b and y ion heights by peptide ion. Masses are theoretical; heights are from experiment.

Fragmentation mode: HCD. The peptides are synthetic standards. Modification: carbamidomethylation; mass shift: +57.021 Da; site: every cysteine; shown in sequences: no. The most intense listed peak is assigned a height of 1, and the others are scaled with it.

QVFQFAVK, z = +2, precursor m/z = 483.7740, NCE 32
[147.113,0.65] "y1"
[228.134,0.14] "b2"
[246.181,0.35] "y2"
[296.676,0.01] "y5(2+)"
[317.218,0.29] "y3"
[370.211,0.14] "y6(2+)"
[375.203,0.09] "b3"
[464.287,0.70] "y4"
[503.261,0.01] "b4"
[592.345,0.35] "y5"
[739.414,1.00] "y6"
[820.435,0.01] "b7"
[838.482,0.08] "y7"

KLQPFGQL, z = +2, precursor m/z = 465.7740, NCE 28
[132.102,0.39] "y1"
[242.186,0.09] "b2"
[260.160,0.05] "y2"
[307.687,0.02] "b5(2+)"
[317.182,0.08] "y3"
[336.197,0.06] "b6(2+)"
[370.245,1.00] "b3"
[400.227,0.02] "b7(2+)"
[464.250,0.03] "y4"
[467.298,0.07] "b4"
[561.303,0.70] "y5"
[614.366,0.27] "b5"
[671.388,0.23] "b6"
[799.446,0.39] "b7"

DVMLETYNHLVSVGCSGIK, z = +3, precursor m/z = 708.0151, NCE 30
[147.113,0.10] "y1"
[159.113,0.01] "y3(2+)"
[215.103,1.00] "b2"
[260.197,0.03] "y2"
[317.218,0.08] "y3"
[346.143,0.54] "b3"
[404.250,0.10] "y4"
[459.227,0.10] "b4"
[564.281,0.03] "y5"
[578.811,0.12] "y11(2+)"
[621.302,0.37] "y6"
[635.832,0.09] "y12(2+)"
[717.364,0.14] "y13(2+)"
[720.371,0.11] "y7"
[767.888,0.43] "y14(2+)"
[807.403,0.80] "y8"
[832.409,0.74] "y15(2+)"
[888.951,0.68] "y16(2+)"
[906.471,0.49] "y9"
[954.471,0.71] "y17(2+)"
[1019.555,0.24] "y10"
[1156.614,0.14] "y11"
[1270.657,0.06] "y12"

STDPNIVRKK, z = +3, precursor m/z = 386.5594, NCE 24
[147.113,0.16] "y1"
[189.087,0.16] "b2"
[275.208,0.02] "y2"
[379.256,0.02] "y6(2+)"
[427.782,1.00] "y7(2+)"
[485.296,0.73] "y8(2+)"
[530.377,0.05] "y4"
[535.819,0.29] "y9(2+)"
[643.461,0.04] "y5"
[757.504,0.03] "y6"

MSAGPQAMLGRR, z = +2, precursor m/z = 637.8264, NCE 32
[175.119,1.00] "y1"
[219.080,0.24] "b2"
[290.117,0.07] "b3"
[347.138,0.17] "b4"
[464.761,0.63] "y8(2+)"
[493.272,0.68] "y9(2+)"
[501.326,0.10] "y4"
[528.790,0.65] "y10(2+)"
[572.306,0.61] "y11(2+)"
[632.366,0.11] "y5"
[703.403,0.18] "y6"
[774.327,0.06] "b8"
[887.411,0.06] "b9"
[928.515,0.10] "y8"
[985.536,0.14] "y9"
[1056.573,0.05] "y10"
[1100.534,0.36] "b11"

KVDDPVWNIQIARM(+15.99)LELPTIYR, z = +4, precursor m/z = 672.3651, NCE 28
[175.119,0.23] "y1"
[325.187,0.58] "y5(2+)"
[338.182,0.05] "y2"
[381.729,0.05] "y6(2+)"
[458.225,0.14] "b4"
[477.738,0.06] "b8(2+)"
[552.314,0.16] "y4"
[649.367,1.00] "y5"
[654.346,0.53] "b6"
[654.361,0.53] "y10(2+)"
[689.879,0.13] "y11(2+)"
[690.370,0.12] "b12(2+)"
[746.421,0.30] "y12(2+)"
[762.451,0.17] "y6"
[810.451,0.50] "y13(2+)"
[840.425,0.16] "b7"
[841.938,0.14] "b14(2+)"
[866.993,0.10] "y14(2+)"
[924.014,0.10] "y15(2+)"
[954.468,0.28] "b8"
[963.001,0.30] "b16(2+)"
[1118.593,0.14] "b19(2+)"

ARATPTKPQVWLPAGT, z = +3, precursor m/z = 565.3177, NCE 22
[120.066,0.19] "y1"
[177.087,0.26] "y2"
[228.146,0.02] "b2"
[299.183,0.01] "b3"
[345.177,0.30] "y4"
[400.230,0.14] "b4"
[412.243,0.01] "b8(2+)"
[458.261,0.02] "y5"
[525.806,0.07] "b10(2+)"
[598.331,0.06] "b6"
[599.335,0.02] "y11(2+)"
[618.846,0.14] "b11(2+)"
[675.388,1.00] "b12(2+)"
[723.914,0.03] "b13(2+)"
[726.426,0.08] "b7"
[759.433,0.71] "b14(2+)"
[787.944,0.21] "b15(2+)"
[823.478,0.01] "b8"
[951.537,0.03] "b9"
[1050.605,0.01] "b10"

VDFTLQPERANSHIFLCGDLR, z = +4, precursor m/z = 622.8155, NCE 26
[175.119,0.03] "y1"
[215.103,0.25] "b2"
[288.203,0.10] "y2"
[362.171,0.04] "b3"
[403.230,0.01] "y3"
[440.721,0.01] "y7(2+)"
[460.251,0.03] "y4"
[463.219,0.02] "b4"
[497.263,0.01] "y8(2+)"
[565.792,0.02] "y9(2+)"
[576.303,0.01] "b5"
[595.634,0.12] "y15(3+)"
[609.308,0.01] "y10(2+)"
[620.282,0.08] "y5"
[638.320,0.09] "y16(3+)"
[676.014,0.32] "y17(3+)"
[701.848,0.01] "y12(2+)"
[704.361,0.02] "b6"
[709.697,0.45] "y18(3+)"
[733.366,0.08] "y6"
[734.353,0.03] "b19(3+)"
[748.368,0.03] "b13(2+)"
[758.720,1.00] "y19(3+)"
[779.899,0.03] "y13(2+)"
[797.062,0.71] "y20(3+)"
[880.435,0.24] "y7"
[892.947,0.24] "y15(2+)"
[956.976,0.06] "y16(2+)"
[993.519,0.06] "y8"
[1013.518,0.04] "y17(2+)"
[1130.578,0.01] "y9"

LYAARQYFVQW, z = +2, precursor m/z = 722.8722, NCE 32
[205.097,0.33] "y1"
[277.155,0.19] "b2"
[333.156,0.25] "y2"
[348.192,0.06] "b3"
[352.198,0.02] "b6(2+)"
[419.229,0.02] "b4"
[432.224,0.03] "y3"
[433.730,0.06] "b7(2+)"
[507.264,0.06] "b8(2+)"
[556.798,0.01] "b9(2+)"
[575.330,0.13] "b5"
[579.293,0.01] "y4"
[620.827,0.01] "b10(2+)"
[666.330,0.02] "y10(2+)"
[703.389,0.13] "b6"
[866.452,0.40] "b7"
[1013.520,0.94] "b8"
[1026.516,0.07] "y7"
[1097.553,0.09] "y8"
[1112.589,1.00] "b9"
[1168.590,0.28] "y9"
[1240.647,0.44] "b10"
[1331.653,0.03] "y10"

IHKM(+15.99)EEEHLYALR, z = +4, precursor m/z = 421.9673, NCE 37
[175.119,0.30] "y1"
[251.150,0.20] "b2"
[288.203,0.08] "y2"
[359.240,0.45] "y3"
[379.245,0.01] "b3"
[386.727,0.14] "y6(2+)"
[451.248,0.01] "y7(2+)"
[515.769,0.01] "y8(2+)"
[522.303,1.00] "y4"
[525.737,0.05] "b8(2+)"
[580.291,0.01] "y9(2+)"
[635.388,0.48] "y5"
[772.446,0.12] "y6"
[901.489,0.06] "y7"
[913.408,0.01] "b7"
[1030.532,0.04] "y8"
[1159.574,0.01] "y9"

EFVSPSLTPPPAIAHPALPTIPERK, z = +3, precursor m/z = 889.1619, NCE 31
[147.113,0.01] "y1"
[277.118,0.66] "b2"
[303.214,0.04] "y2"
[376.187,0.23] "b3"
[420.751,0.01] "y7(2+)"
[463.219,0.12] "b4"
[477.293,0.03] "y8(2+)"
[529.309,0.13] "y4"
[560.271,0.01] "b5"
[561.338,0.03] "y10(2+)"
[629.867,0.02] "y11(2+)"
[642.393,0.01] "y5"
[647.304,0.01] "b6"
[665.385,0.01] "y12(2+)"
[757.446,0.01] "y14(2+)"
[760.388,0.03] "b7"
[805.972,0.08] "y15(2+)"
[840.494,0.21] "y7"
[854.499,0.27] "y16(2+)"
[861.435,0.03] "b8"
[903.025,1.00] "y17(2+)"
[953.549,0.18] "y18(2+)"
[1010.091,0.01] "y19(2+)"
[1024.615,0.01] "y9"
[1053.607,0.02] "y20(2+)"
[1102.134,0.12] "y21(2+)"
[1121.668,0.25] "y10"
[1145.650,0.03] "y22(2+)"
[1258.727,0.07] "y11"
[1329.764,0.06] "y12"
[1442.848,0.01] "y13"
[1513.885,0.01] "y14"
[1610.938,0.04] "y15"
[1707.990,0.03] "y16"
[1805.043,0.04] "y17"